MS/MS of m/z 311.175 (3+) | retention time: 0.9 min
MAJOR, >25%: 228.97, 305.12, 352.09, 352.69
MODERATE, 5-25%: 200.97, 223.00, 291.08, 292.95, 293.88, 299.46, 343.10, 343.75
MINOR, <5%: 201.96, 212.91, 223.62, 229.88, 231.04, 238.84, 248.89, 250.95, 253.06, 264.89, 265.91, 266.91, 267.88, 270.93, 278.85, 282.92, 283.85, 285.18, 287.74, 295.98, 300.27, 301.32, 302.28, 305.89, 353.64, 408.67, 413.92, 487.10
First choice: DLVVGTEAK - 0.75
Measured neutral mass: 930.503 Da
Fragment annotation:
y7^2	352.09
parent-H2O^3	305.12
b2	228.97

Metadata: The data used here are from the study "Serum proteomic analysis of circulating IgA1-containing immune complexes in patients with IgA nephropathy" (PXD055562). Source organism: Homo sapiens. Proteolytic enzyme: trypsin. Acquired on LTQ Orbitrap Velos. Fragment m/z values are accurate only to about 0.5.